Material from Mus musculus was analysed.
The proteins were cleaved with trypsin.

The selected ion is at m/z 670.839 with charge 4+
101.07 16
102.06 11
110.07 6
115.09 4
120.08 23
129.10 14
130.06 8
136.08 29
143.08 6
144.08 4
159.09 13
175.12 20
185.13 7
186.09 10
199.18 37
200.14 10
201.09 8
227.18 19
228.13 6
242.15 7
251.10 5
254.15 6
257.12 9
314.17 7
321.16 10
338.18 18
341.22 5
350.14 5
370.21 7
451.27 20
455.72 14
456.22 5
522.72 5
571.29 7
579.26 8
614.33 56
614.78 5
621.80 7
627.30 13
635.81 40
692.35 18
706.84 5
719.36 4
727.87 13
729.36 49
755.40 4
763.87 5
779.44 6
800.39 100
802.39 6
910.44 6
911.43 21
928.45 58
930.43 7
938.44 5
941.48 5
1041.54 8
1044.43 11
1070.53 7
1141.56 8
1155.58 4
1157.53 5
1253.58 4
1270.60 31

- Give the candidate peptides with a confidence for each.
  LLNNGDKWEAEIAANIQADYLYR
Assignment confidence: confident

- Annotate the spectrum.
  - 175.12: y1
- 338.18: y2
- 451.27: y3
- 614.33: y4
- 729.36: y5
- 800.39: y6
- 928.45: y7
- 1041.54: y8
- 1155.58: y9
- 227.18: b2
- 341.22: b3
- 755.40: b7
- 941.48: b8
- 1070.53: b9
- 1141.56: b10
- 571.29: b10 2+
- 1270.60: b11
- 635.81: b11 2+
- 692.35: b12 2+
- 727.87: b13 2+
- 321.16: y2-NH3
- 910.44: y7-H2O
- 911.43: y7-NH3
- 455.72: y7-H2O 2+
- 456.22: y7-NH3 2+
- 1253.58: b11-NH3
- 719.36: b13-NH3 2+
- 199.18: a2
- 115.09: internal AA-CO
- 143.08: internal AA
- 185.13: internal IA
- 186.09: internal AN
- 200.14: internal LN-CO
- 201.09: internal EA
- 228.13: internal LN
- 242.15: internal IQ
- 257.12: internal AAN
- 314.17: internal AEI
- 350.14: internal ADY
- 370.21: internal IAAN
- 101.07: immonium Q
- 102.06: immonium E
- 136.08: immonium Y
- 159.09: immonium W